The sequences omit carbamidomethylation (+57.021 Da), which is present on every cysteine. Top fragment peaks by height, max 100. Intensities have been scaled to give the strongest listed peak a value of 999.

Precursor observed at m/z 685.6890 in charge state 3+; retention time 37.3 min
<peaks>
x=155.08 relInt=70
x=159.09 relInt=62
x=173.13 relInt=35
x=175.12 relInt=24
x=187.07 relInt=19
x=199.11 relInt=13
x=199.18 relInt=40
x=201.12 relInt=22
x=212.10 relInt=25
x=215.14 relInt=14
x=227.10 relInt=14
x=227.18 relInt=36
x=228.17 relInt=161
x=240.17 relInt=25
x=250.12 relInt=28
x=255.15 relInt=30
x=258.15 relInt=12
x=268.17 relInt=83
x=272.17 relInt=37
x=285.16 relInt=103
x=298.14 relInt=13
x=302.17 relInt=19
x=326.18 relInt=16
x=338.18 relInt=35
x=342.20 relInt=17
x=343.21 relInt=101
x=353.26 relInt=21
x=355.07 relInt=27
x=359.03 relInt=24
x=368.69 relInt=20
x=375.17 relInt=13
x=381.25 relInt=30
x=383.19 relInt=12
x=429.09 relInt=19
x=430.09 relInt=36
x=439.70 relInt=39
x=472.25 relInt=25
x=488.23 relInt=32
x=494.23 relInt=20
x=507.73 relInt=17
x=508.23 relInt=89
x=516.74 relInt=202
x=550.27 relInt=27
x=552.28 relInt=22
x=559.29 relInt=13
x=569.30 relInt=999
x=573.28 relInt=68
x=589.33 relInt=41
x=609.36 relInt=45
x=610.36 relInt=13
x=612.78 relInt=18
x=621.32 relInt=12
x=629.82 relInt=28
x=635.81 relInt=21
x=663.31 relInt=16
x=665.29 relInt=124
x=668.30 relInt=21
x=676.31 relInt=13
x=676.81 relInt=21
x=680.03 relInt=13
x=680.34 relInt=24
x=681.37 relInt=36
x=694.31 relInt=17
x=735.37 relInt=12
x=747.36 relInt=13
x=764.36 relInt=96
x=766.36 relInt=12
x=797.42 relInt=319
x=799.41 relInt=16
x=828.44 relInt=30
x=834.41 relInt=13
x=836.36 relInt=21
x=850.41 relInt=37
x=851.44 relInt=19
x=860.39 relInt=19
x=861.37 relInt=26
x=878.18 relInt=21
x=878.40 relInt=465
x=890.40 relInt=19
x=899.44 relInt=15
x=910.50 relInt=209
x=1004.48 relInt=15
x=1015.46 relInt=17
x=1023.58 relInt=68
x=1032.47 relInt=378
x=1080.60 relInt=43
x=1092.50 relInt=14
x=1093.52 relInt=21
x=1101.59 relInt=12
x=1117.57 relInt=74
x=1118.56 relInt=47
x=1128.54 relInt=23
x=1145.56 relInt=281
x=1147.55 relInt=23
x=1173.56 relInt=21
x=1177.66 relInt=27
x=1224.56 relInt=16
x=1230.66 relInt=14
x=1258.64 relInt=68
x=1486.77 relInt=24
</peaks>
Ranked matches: {"TRYEDVNPGLLLDPEAPR": 0.99}
Formula: C90H143N25O30 | Precursor mass error: +0.9 ppm | Backbone bonds with an ion: 13 of 17 | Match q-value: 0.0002 | Protein: Multiple inositol polyphosphate phosphatase 1 (MINPP1, A0A9L0TIY7) | Species: Equus caballus
Fragment matches:
y(1): 175.12
y(2): 272.17
y(3): 343.21
y(4): 472.25
y(5): 569.30
y(5)^2+: 285.16
y(7): 797.42
y(8): 910.50
y(9): 1023.58
y(10): 1080.60
y(11): 1177.66
y(11)^2+: 589.33
b(2): 258.15
b(5): 665.29
b(6): 764.36
b(7): 878.40
b(7)^2+: 439.70
b(8)^2+: 488.23
b(9): 1032.47
b(9)^2+: 516.74
b(10): 1145.56
b(10)^2+: 573.28
b(11): 1258.64
b(11)^2+: 629.82
y(2)-NH3: 255.15
y(3)-NH3: 326.18
y(5)-NH3: 552.28
b(7)-H2O: 860.39
b(7)-NH3: 861.37
b(9)-NH3: 1015.46
b(9)-H2O^2+: 507.73
b(9)-NH3^2+: 508.23
b(13)-NH3^2+: 735.37
a(7): 850.41
a(9): 1004.48
PG internal: 155.08
PE-CO internal: 199.11
LL-CO internal: 199.18
NP internal: 212.10
PE internal: 227.10
LL internal: 227.18
PGL internal: 268.17
PEA internal: 298.14
LLD internal: 342.20
PGLL internal: 381.25
PGLLLD internal: 609.36

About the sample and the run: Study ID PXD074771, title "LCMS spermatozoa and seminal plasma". The sample analysed here came from Equus caballus. Ejaculates separated into seminal plasma and sperm pellet; proteins digested and analysed by Vanquish nanoLC with Orbitrap Exploris 240 in DDA mode; Sequest HT search against horse UniProt proteome, 1% FDR. Experimental condition: material: seminal plasma. Enzymatic digestion was performed using trypsin. Fragment ions were generated by HCD.